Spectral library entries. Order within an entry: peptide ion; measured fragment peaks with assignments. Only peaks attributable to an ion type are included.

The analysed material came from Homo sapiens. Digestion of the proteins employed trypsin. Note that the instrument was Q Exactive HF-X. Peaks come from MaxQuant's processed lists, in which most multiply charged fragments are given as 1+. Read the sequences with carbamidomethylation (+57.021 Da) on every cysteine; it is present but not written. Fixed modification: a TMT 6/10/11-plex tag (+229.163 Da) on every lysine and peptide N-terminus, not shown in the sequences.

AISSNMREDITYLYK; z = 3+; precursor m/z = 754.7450
102.055 6 immonium E
136.076 23 immonium Y
230.170 61 tag ion
301.207 6 b1
376.276 18 y1
539.339 12 y2
652.424 6 y3
702.400 6 b5
815.487 7 y4
916.534 5 y5
1029.618 6 y6
1216.579 6 b9-NH3
1233.610 24 b9
1610.806 5 b12
1723.892 6 b13
1848.941 7 y13
2262.225 100 precursor
Confidence in the match: 0.99

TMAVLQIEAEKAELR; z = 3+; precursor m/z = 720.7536
101.071 4 immonium Q
112.087 2 immonium R-NH3
158.092 2 y1-NH3
175.119 13 y1
230.170 24 tag ion
242.150 3 int(LQ)
271.177 2 y2-NH3
288.203 20 y2
302.153 2 int(MAV)
303.223 3 a1
331.218 7 b1
462.258 7 b2
488.283 2 y4
533.295 16 b3
558.345 2 int(AEK)
604.370 2 a4
632.365 25 b4
745.448 13 b5
845.543 7 y5
986.595 2 b7
1045.621 13 y7
1115.633 3 b8
1157.640 2 y8-NH3
1174.663 9 y8
1287.747 8 y9
1398.779 4 y10-NH3
1415.806 7 y10
1528.889 9 y11
1627.958 4 y12
1672.973 3 b11
1698.996 4 y13
1830.037 4 y14
1845.052 2 a13
1873.052 8 b13
2160.248 100 precursor
Confidence in the match: 0.99